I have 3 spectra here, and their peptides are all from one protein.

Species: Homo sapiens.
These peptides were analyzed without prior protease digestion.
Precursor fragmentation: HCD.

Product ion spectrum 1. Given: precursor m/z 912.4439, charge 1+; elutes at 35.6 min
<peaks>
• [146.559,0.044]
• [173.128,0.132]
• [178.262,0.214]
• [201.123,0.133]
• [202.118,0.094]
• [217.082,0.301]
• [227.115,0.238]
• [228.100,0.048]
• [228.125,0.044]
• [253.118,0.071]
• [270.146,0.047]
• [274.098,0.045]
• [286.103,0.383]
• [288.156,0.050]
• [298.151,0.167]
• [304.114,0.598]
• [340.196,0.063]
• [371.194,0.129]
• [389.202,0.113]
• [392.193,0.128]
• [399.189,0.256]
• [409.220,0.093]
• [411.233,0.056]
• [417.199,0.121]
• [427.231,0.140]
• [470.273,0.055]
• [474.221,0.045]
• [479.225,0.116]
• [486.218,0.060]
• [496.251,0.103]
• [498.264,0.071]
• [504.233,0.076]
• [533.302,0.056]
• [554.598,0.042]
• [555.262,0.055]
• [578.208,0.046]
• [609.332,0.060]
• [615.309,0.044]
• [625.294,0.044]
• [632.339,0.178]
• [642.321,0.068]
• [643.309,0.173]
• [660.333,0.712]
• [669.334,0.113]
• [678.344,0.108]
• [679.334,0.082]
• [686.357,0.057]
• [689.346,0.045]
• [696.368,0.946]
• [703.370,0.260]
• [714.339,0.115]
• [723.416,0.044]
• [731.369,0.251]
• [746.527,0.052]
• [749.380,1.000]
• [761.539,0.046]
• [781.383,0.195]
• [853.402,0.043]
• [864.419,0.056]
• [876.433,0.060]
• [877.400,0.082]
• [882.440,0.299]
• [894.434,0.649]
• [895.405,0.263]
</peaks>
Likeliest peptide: SESISRAY (0.99)
Ions assigned:
173.128  int(SI-28)
201.123  int(SI)
217.082  b_2
253.118  y_2
270.146  int(SIS-18)
288.156  int(SIS)
304.114  b_3
389.202  a_4
399.189  b_4-18
409.220  y_3
417.199  b_4
479.225  y_4-17
486.218  b_5-18
496.251  y_4
504.233  b_5
609.332  y_5
632.339  a_6
642.321  b_6-18
643.309  b_6-17
660.333  b_6
696.368  y_6
703.370  a_7
714.339  b_7-17
731.369  b_7
894.434  precursor-18

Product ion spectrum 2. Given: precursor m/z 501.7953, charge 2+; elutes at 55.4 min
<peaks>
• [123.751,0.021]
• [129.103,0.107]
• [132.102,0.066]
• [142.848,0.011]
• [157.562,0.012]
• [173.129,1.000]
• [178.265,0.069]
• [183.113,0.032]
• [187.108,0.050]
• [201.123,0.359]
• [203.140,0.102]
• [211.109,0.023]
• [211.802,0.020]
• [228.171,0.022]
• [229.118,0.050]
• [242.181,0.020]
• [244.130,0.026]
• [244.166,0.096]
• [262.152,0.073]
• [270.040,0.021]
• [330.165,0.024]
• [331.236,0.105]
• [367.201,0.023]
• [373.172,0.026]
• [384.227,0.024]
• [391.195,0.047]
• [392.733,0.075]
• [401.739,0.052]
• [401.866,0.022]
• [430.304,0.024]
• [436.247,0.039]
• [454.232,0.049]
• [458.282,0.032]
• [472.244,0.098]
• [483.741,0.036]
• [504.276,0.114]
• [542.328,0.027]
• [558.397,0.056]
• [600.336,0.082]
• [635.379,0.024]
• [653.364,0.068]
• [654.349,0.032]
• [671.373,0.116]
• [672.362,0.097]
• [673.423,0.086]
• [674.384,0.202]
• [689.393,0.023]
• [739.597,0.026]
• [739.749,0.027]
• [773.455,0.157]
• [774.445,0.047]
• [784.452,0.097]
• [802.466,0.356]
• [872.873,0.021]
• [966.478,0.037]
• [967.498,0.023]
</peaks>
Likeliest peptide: SIEDKVKAL (0.99)
Ions assigned:
132.102  y_1
173.129  a_2
183.113  b_2-18
201.123  b_2
203.140  y_2
228.171  int(KV)
244.130  int(DK)
330.165  b_3
331.236  y_3
373.172  int(EDK)
392.733  y_7-18^2+
401.739  y_7^2+
430.304  y_4
436.247  b_8^2+
458.282  y_8^2+
472.244  int(EDKV)
558.397  y_5
654.349  b_6-18
672.362  b_6
673.423  y_6
784.452  y_7-18
802.466  y_7
Further peaks fit a co-eluting peptide: EVVGIIESR (2+), giving b_2 229.118, y_2 262.152, y_3 391.195, y_4 504.276, y_6 674.384, y_7 773.455

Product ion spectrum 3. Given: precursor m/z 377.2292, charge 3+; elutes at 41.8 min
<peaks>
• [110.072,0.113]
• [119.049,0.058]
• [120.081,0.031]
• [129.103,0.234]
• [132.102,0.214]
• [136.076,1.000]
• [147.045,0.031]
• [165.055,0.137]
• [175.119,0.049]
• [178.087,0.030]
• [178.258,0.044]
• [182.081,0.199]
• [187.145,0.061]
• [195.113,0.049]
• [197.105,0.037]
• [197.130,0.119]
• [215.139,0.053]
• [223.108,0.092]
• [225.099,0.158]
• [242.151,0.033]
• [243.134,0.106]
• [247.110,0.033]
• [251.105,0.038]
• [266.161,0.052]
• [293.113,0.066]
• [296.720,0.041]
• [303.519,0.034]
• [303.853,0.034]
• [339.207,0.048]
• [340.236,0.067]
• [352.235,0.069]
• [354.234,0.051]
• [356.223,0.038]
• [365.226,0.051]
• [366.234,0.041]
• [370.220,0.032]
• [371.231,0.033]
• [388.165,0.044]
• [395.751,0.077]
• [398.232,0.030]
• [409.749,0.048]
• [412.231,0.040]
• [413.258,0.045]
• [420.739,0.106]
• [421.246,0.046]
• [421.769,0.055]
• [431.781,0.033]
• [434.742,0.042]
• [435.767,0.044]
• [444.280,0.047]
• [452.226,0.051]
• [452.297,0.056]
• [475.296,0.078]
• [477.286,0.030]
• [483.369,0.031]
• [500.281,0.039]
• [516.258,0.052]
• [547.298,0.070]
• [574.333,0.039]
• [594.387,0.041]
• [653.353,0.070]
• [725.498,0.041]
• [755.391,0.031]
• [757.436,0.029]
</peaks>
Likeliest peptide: YSHKKILQL (0.99)
Ions assigned:
110.072  immonium H
132.102  y_1
136.076  immonium Y
197.105  int(SH-28)
223.108  a_2
225.099  int(SH)
242.151  y_2-18
243.134  y_2-17
251.105  b_2
266.161  int(HK)
356.223  y_3-17
370.220  b_6-18^2+
371.231  precursor-18^3+
388.165  b_3
431.781  y_7-17^2+
435.767  b_7^2+
475.296  y_8-17^2+
483.369  int(KKIL)
516.258  b_4
725.498  y_6-17
757.436  b_6

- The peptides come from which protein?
  Phosphatidylinositol 3,4,5-trisphosphate 5-phosphatase 1 (INPP5D, Q92835).

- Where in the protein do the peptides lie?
  SESISRAY (33-40), SIEDKVKAL (274-282), YSHKKILQL (339-347).

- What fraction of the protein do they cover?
  The sequence coverage is 26 of 1189 residues, equal to 2%.